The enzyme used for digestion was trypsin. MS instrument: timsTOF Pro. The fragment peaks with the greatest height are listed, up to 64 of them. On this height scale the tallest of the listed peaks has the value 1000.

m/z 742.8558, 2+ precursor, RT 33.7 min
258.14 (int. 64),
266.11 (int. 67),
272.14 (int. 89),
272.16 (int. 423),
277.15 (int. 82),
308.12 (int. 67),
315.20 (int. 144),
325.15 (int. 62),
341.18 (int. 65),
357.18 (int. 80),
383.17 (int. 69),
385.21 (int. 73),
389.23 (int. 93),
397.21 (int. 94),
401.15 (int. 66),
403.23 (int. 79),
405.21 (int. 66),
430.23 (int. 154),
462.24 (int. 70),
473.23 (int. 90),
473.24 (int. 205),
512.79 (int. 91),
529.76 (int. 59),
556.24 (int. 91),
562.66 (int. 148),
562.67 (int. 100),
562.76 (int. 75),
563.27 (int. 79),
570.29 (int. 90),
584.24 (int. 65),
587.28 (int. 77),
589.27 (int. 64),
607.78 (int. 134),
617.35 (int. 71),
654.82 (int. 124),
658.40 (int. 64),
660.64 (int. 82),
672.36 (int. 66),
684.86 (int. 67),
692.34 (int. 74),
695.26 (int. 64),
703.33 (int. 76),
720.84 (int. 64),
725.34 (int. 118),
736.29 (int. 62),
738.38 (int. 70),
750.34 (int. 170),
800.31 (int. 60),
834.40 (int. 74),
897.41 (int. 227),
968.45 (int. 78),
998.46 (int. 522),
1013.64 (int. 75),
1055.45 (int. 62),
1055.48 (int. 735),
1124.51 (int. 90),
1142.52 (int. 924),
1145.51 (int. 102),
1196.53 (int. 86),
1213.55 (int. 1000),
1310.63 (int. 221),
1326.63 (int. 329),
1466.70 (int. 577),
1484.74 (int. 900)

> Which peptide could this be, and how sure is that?
TGLASGTFYNYYK (99%)

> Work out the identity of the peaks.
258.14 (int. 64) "n/a",
266.11 (int. 67) "n/a",
272.14 (int. 89) "n/a",
272.16 (int. 423) "b3",
277.15 (int. 82) "n/a",
308.12 (int. 67) "n/a",
315.20 (int. 144) "n/a",
325.15 (int. 62) "n/a",
341.18 (int. 65) "n/a",
357.18 (int. 80) "n/a",
383.17 (int. 69) "n/a",
385.21 (int. 73) "n/a",
389.23 (int. 93) "n/a",
397.21 (int. 94) "n/a",
401.15 (int. 66) "n/a",
403.23 (int. 79) "n/a",
405.21 (int. 66) "n/a",
430.23 (int. 154) "b5",
462.24 (int. 70) "n/a",
473.23 (int. 90) "n/a",
473.24 (int. 205) "y3",
512.79 (int. 91) "n/a",
529.76 (int. 59) "n/a",
556.24 (int. 91) "n/a",
562.66 (int. 148) "n/a",
562.67 (int. 100) "n/a",
562.76 (int. 75) "y9-18^2",
563.27 (int. 79) "n/a",
570.29 (int. 90) "b7-18",
584.24 (int. 65) "n/a",
587.28 (int. 77) "y4",
589.27 (int. 64) "n/a",
607.78 (int. 134) "n/a",
617.35 (int. 71) "n/a",
654.82 (int. 124) "y11-18^2",
658.40 (int. 64) "n/a",
660.64 (int. 82) "n/a",
672.36 (int. 66) "n/a",
684.86 (int. 67) "n/a",
692.34 (int. 74) "n/a",
695.26 (int. 64) "n/a",
703.33 (int. 76) "n/a",
720.84 (int. 64) "n/a",
725.34 (int. 118) "n/a",
736.29 (int. 62) "n/a",
738.38 (int. 70) "n/a",
750.34 (int. 170) "y5",
800.31 (int. 60) "n/a",
834.40 (int. 74) "n/a",
897.41 (int. 227) "y6",
968.45 (int. 78) "n/a",
998.46 (int. 522) "y7",
1013.64 (int. 75) "n/a",
1055.45 (int. 62) "n/a",
1055.48 (int. 735) "y8",
1124.51 (int. 90) "y9-18",
1142.52 (int. 924) "y9",
1145.51 (int. 102) "n/a",
1196.53 (int. 86) "y10-17",
1213.55 (int. 1000) "y10",
1310.63 (int. 221) "n/a",
1326.63 (int. 329) "y11",
1466.70 (int. 577) "n/a",
1484.74 (int. 900) "n/a"

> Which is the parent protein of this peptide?
TetR-family transcriptional regulator (CCNA_00811, A0A0H3C7V1), residues 55 to 67.